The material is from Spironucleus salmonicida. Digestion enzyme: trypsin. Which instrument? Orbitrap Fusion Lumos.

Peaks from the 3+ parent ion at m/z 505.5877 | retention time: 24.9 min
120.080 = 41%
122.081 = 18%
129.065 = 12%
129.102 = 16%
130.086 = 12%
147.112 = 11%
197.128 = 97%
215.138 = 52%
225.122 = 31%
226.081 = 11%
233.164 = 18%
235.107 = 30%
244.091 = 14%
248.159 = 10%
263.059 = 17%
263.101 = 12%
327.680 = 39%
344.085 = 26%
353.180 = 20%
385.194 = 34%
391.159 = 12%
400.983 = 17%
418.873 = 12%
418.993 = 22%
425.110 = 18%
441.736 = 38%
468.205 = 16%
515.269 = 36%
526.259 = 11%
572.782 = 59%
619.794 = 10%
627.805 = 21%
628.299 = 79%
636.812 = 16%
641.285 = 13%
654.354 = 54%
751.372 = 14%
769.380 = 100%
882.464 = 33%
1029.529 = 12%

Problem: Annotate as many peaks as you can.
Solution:
mz,ion
147.112,y1 +K
248.159,y2 +T
654.354,y5 +SRY
327.680,y5^2
769.380,y6 +D
385.194,y6^2
882.464,y7 +I
441.736,y7^2
1029.529,y8 +F
515.269,y8^2
572.782,y9^2 +D
636.812,y10^2 +Q
129.102,y1-H2O
130.086,y1-NH3
751.372,y6-H2O
627.805,y10-H2O^2
628.299,y10-NH3^2
225.122,b2-H2O
353.180,b3-H2O
468.205,b4-H2O
215.138,a2
235.107,int DF-CO
244.091,int QD
263.101,int DF
391.159,int QDF
120.080,immonium F

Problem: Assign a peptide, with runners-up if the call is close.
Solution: ELQDFIDSRYTK
Assignment confidence: very strong, 99%

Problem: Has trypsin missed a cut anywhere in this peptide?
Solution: Total missed: 1 (after R9).